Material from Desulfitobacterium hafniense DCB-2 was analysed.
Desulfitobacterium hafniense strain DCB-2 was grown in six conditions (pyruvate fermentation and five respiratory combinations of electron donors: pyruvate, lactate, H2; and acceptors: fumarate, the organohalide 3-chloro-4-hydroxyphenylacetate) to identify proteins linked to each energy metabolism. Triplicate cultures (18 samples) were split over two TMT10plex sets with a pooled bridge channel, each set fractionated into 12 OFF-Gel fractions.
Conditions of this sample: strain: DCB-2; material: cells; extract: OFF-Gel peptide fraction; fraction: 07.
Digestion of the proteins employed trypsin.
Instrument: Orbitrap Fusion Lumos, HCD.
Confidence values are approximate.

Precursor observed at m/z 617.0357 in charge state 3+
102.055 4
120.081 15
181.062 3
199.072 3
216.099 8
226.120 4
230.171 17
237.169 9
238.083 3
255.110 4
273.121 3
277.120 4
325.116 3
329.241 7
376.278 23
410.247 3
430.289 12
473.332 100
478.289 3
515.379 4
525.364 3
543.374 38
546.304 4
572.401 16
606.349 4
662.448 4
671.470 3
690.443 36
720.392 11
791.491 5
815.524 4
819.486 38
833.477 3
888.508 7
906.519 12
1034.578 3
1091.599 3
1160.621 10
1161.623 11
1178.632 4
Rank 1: [+229.1629]-VTLFESQGSVVPK[+229.1629]
Posterior probability: 99%
Not ruled out: none
Elemental formula: C79[13C]8H143N17[15N]2O24 | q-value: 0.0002 | From protein: FAD-dependent pyridine nucleotide-disulphide oxidoreductase (Dhaf_0250, B8G0P9) | Organism: Desulfitobacterium hafniense | Residues whose order the peaks leave open: none
Marked peaks: 102.06 -> Imm-E, 120.08 -> Imm-F, 216.10 -> int SQ, 230.17 -> intact tag, 237.17 -> y2^2, 255.11 -> int SQG-18, 273.12 -> int SQG, 277.12 -> int FE, 329.24 -> b1, 376.28 -> y1, 430.29 -> b2, 473.33 -> y2, 515.38 -> a3, 525.36 -> b3-18, 543.37 -> b3, 572.40 -> y3, 662.45 -> a4, 671.47 -> y4, 690.44 -> b4, 791.49 -> a5, 815.52 -> y6, 819.49 -> b5, 888.51 -> b6-18, 906.52 -> b6, 1034.58 -> b7, 1091.60 -> b8, 1160.62 -> b9-18, 1161.62 -> b9-18 M+1, 1178.63 -> b9